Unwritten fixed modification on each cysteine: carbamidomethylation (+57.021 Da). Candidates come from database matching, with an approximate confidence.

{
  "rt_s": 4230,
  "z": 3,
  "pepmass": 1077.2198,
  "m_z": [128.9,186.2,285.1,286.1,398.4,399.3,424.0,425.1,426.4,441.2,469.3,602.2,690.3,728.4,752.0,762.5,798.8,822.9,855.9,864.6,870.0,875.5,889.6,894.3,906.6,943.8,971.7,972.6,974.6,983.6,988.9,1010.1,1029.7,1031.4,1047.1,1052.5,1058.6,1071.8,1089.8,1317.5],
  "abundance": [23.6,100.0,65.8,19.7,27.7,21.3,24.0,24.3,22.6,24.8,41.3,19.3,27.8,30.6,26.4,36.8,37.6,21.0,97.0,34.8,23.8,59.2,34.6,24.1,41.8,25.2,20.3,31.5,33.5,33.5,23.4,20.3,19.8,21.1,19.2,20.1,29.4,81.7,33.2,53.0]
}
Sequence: GQVLAKPGSITPHTDFQSEVYVLSKEEGGR (90%)
PTMs: none
Elemental formula: C142H225N39O47
Precursor mass error: -1.2 ppm
Explained intensity: 47%
Source protein: Elongation factor Tu (tuf, A0A147J9N6)
Protein positions: 293-322
Observed mass: 3228.638 Da
What each peak is:
186.2 b2+
285.1 b3+
398.4 b4+
469.3 b5+
752.0 b15++
762.5 y7+
864.6 y15++
875.5 y8+
889.6 b17++
972.6 y17++
974.6 y9+
988.9 b19-H2O++
1047.1 b20++
1058.6 y29+++
1089.8 y19++
1317.5 y24++

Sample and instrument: The study's record names Rhizobium sp. Leaf68 and Sphingomonas sp. Leaf257. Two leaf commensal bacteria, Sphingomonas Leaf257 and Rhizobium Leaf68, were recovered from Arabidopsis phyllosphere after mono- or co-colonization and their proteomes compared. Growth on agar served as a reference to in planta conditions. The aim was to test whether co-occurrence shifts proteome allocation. Proteins were proteolysed with trypsin. Measured on Orbitrap Fusion (HCD). MS2 resolution: low (0.5 m/z tolerance).